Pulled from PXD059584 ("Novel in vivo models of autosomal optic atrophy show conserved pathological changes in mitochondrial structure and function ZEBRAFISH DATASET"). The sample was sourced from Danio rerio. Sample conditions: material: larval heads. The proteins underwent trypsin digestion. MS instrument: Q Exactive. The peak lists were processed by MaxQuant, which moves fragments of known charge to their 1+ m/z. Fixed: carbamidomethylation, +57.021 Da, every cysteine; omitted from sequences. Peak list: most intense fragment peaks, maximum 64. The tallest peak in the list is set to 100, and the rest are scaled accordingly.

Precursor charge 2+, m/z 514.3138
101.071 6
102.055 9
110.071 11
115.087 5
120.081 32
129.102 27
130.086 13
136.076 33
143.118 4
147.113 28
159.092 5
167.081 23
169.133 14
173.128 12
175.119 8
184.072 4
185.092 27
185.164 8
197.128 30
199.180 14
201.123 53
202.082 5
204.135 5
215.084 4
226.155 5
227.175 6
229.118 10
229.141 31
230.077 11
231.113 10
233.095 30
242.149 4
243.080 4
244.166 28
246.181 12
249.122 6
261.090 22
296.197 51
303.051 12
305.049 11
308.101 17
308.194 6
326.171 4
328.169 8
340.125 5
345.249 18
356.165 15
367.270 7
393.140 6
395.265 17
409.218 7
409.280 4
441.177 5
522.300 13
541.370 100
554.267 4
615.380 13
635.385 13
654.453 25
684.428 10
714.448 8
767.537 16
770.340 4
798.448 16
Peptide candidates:
#1 EMIIPVVVK (0.99)
Elemental formula: C48H86N10O12S
Precursor mass error: -1.6 ppm
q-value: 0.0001
Protein match: Titin isoform X1 (ttn.1, A0AC58GHJ4)
Protein positions: 20803-20811
Species: Danio rerio
Observed mass: 1026.613 Da
Stretches of unproven order: E1-M2, P5-V6
Peak assignments: 102.055 a1+, 129.102 y1-H2O+, 130.086 y1-NH3+, 147.113 y1+, 233.095 a2+, 243.080 b2-H2O+, 246.181 y2+, 261.090 b2+, 296.197 internal PVV, 345.249 y3+, 356.165 b3-H2O+, 395.265 internal PVVV, 409.280 internal IPVV, 541.370 y5+, 654.453 y6+, 767.537 y7+